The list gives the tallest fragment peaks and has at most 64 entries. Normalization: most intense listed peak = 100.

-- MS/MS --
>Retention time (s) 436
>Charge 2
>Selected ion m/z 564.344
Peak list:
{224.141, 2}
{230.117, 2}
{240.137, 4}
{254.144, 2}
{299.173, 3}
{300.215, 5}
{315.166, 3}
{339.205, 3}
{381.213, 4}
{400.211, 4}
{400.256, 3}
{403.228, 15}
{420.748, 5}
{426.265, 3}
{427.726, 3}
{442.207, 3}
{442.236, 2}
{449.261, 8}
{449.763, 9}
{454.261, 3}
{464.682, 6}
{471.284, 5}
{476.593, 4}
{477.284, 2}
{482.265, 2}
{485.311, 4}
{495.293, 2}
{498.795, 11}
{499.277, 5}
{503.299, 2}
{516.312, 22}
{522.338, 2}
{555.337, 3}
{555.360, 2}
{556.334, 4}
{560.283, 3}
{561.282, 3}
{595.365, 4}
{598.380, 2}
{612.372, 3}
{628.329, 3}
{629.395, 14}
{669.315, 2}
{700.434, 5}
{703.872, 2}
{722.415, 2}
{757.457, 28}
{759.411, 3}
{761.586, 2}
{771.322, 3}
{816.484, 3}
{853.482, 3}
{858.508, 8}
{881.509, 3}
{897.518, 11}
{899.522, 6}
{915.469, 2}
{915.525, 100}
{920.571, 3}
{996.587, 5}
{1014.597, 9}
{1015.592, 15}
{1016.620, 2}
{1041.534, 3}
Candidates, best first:
* IVGTGALLVER (prob. 99%)
Formula: C50H90N14O15
Matched intensity: 63%
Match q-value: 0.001
Protein match: Glucosamine 6-phosphate N-acetyltransferase (CHGG_06642, Q2H3X3)
Taxon: Chaetomium globosum
Residues whose order the peaks leave open: V9-R11
What each peak is: 915.525 = y9, 757.457 = y7, 516.312 = y4, 403.228 = y3, 629.395 = y5, 897.518 = y9-H2O, 498.795 = y10-H2O++, 1014.597 = y10, 449.763 = y9-H2O++ iso1, 449.261 = y9-H2O++, 858.508 = y8, 700.434 = y6, 420.748 = y8-H2O++, 996.587 = y10-H2O, 555.337 = prec-H2O++, 315.166 = int(VGTG), 612.372 = b7

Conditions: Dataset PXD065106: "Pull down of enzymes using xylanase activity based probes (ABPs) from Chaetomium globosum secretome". The origin of the sample is Chaetomium globosum. Conditions of this sample: material: secretome; medium: Mandels medium with 10 g/L arabinoxylan; extract: streptavidin bead pull-down, tryptic digest. Digestion: trypsin. Which instrument? timsTOF HT.